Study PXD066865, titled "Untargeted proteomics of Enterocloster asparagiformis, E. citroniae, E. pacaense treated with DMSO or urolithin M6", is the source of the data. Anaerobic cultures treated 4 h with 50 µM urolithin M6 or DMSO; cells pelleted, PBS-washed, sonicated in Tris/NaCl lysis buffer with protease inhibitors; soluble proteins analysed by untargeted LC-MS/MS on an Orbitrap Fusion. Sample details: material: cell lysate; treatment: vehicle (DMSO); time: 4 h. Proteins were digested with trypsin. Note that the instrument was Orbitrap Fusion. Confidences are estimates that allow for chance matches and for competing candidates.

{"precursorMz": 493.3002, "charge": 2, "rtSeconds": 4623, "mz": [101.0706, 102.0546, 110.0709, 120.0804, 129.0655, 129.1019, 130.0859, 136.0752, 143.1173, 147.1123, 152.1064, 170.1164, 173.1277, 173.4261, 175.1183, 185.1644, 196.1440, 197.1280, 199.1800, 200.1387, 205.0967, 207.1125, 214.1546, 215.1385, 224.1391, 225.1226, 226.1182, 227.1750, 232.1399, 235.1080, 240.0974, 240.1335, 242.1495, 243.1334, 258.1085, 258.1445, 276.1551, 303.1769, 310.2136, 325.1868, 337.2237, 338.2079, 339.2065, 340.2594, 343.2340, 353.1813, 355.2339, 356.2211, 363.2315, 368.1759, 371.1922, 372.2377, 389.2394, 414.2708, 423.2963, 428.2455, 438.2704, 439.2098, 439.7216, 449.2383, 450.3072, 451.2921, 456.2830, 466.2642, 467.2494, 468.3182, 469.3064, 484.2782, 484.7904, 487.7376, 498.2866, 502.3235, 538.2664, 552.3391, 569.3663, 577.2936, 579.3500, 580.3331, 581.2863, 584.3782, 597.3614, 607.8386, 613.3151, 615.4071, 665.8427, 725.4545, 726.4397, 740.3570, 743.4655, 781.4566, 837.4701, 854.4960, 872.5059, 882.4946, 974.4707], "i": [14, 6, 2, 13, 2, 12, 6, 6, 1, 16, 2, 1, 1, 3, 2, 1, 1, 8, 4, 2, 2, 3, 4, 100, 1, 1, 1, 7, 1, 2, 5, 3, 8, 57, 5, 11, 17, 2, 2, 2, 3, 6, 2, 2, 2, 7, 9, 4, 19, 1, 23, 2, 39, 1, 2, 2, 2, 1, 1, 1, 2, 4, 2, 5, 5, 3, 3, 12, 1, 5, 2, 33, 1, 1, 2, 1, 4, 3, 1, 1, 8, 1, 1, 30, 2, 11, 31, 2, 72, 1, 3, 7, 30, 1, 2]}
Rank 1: LEQIILEK
Probability correct: 0.99
PTMs: none; Chemical formula: C45H80N10O14; Calculated mass: 984.5855 Da; Mass error: +0.3 ppm; Explained intensity: 84%; Protein: Tryptophanase (ABID13_005285, A0A3E2VBV3); Protein positions: 165-172; Species: Enterocloster citroniae; Precursor neutral mass: 984.586 Da
Fragment annotation:
mz,ion
101.07,Imm-Q
102.05,Imm-E
129.10,y1-H2O
130.09,y1-NH3
147.11,y1
199.18,int. II-CO
214.15,int. QI-CO
215.14,a2
225.12,b2-H2O
227.18,int. II
240.10,int. EQ-H2O
242.15,int. QI
243.13,b2
258.11,int. EQ
258.14,y2-H2O
276.16,y2
340.26,int. IIL
353.18,b3-H2O
355.23,int. QII
363.23,y6-H2O(2+)
371.19,b3
372.24,y6(2+)
389.24,y3
428.25,y7-NH3(2+)
456.28,a4
466.26,b4-H2O
467.25,b4-NH3
468.32,int. QIIL
484.28,b4
484.79,p-NH3(2+)
502.32,y4
569.37,a5
579.35,b5-H2O
580.33,b5-NH3
597.36,b5
615.41,y5
725.45,y6-H2O
726.44,y6-NH3
743.47,y6
854.50,y7-H2O
872.51,y7